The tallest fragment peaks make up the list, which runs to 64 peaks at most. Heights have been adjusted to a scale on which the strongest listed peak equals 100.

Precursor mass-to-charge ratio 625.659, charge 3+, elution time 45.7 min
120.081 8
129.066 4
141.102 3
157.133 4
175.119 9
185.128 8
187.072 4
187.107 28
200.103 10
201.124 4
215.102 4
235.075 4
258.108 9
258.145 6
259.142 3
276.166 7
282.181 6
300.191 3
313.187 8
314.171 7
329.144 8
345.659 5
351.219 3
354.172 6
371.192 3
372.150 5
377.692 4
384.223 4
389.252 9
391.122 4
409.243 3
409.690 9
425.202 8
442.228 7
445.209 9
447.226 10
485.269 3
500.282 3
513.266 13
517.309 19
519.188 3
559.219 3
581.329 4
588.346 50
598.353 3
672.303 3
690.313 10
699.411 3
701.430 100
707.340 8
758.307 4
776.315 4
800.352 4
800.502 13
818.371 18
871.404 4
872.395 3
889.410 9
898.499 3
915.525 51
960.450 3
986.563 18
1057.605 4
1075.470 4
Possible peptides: {"ISVM[Oxidation]GGEQAAN[Deamidated]VLAQITR": 0.99}
Share of listed intensity explained: 76%; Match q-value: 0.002; Measured neutral mass: 1873.955 Da; Residues the ladder does not order: I1-S2, G5-E7
Assignments: 157.13 -> internal LA-CO, 175.12 -> y1, 185.13 -> internal LA, 187.07 -> internal GE, 187.11 -> internal SV, 200.10 -> internal QA, 201.12 -> b2, 215.10 -> internal N[Deamidated]V, 258.11 -> internal EQ, 259.14 -> y2-NH3, 276.17 -> y2, 282.18 -> b3-H2O, 300.19 -> b3, 313.19 -> internal LAQ, 329.14 -> internal EQA, 351.22 -> y6²⁺, 372.15 -> internal GGEQ, 389.25 -> y3, 447.23 -> b4, 485.27 -> y9-NH3²⁺, 500.28 -> y4-NH3, 517.31 -> y4, 588.35 -> y5, 672.30 -> b7-H2O, 690.31 -> b7, 701.43 -> y6, 800.50 -> y7, 818.37 -> b8, 871.40 -> b9-H2O, 889.41 -> b9, 898.50 -> y8-NH3, 915.53 -> y8, 960.45 -> b10, 986.56 -> y9, 1057.61 -> y10, 1075.47 -> b11

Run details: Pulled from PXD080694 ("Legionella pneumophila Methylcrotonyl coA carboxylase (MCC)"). The study covers Legionella pneumophila subsp. pneumophila and Legionella pneumophila subsp. pneumophila str. Philadelphia 1. StrepXT affinity purification, SDS-PAGE, gel band excision, digestion, LC-MS/MS on Orbitrap Exploris 240. Conditions of this sample: strain: Philadelphia 1 (ATCC 33152); extract: StrepXT affinity purification, SDS-PAGE gel band. Cleavage enzyme: trypsin. The mass spectrometer used for acquisition was Orbitrap Exploris 240.